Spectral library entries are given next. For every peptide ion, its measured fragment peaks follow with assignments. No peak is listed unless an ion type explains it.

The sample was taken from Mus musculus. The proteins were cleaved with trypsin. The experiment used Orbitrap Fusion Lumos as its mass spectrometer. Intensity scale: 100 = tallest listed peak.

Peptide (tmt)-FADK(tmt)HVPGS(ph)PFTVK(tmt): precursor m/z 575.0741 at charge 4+
529.313: 100 "b(5) 2+"
578.847: 98 "b(6) 2+"
376.276: 71 "y(1)"
230.170: 43 "tag ion"
475.344: 40 "y(2)"
460.784: 30 "b(4) 2+"
690.395: 21 "b(9)-H3PO4 2+"
723.459: 19 "y(4)"
110.071: 15 "immonium H"
563.302: 14 "b(3)"
820.512: 12 "y(5)"
445.271: 9 "y(6)-H3PO4 2+"
353.211: 8 "b(5) 3+"
120.081: 5 "immonium F"
322.080: 5 "int(PGS(ph))"
386.234: 5 "b(6) 3+"
377.238: 4 "b(1)"
594.392: 4 "int(K(tmt)HV)"
655.884: 4 "b(8) 2+"
705.449: 3 "y(4)-H2O"
1043.609: 3 "y(8)-H3PO4"
558.381: 3 "y(3)-H2O"
155.082: 3 "int(PG)"
627.376: 3 "b(7) 2+"
570.821: 3 "p-NH3 4+"
889.533: 2 "y(6)-H3PO4"
Confidence: 99%

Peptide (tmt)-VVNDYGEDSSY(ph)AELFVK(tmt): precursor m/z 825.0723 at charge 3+
376.276: 100 "y(1)"
622.413: 63 "y(3)"
475.344: 62 "y(2)"
230.170: 49 "tag ion"
657.378: 49 "b(4)"
820.440: 32 "b(5)"
1006.505: 31 "b(7)"
216.042: 30 "immonium Y(ph)"
1121.532: 30 "b(8)"
735.497: 25 "y(4)"
877.463: 18 "b(6)"
120.081: 15 "immonium F"
136.076: 15 "immonium Y"
935.576: 14 "y(6)"
864.540: 14 "y(5)"
313.059: 13 "int(SY(ph)-H2O)"
1208.565: 12 "b(9)"
329.239: 10 "b(1)"
428.307: 9 "b(2)"
331.069: 8 "int(SY(ph))"
1277.584: 8 "b(10)-H2O"
302.098: 7 "int(GED)"
542.350: 7 "b(3)"
978.512: 7 "a(7)"
201.087: 6 "int(AE)"
402.107: 5 "int(SY(ph)A)"
102.055: 5 "immonium E"
315.074: 5 "int(Y(ph)A)"
187.071: 5 "int(GE)"
301.244: 4 "a(1)"
792.444: 4 "a(5)"
1190.554: 4 "b(9)-H2O"
1295.601: 4 "b(10)"
1178.604: 4 "y(7)"
245.077: 3 "int(ED)"
531.148: 3 "int(SY(ph)AE)"
Confidence: 98%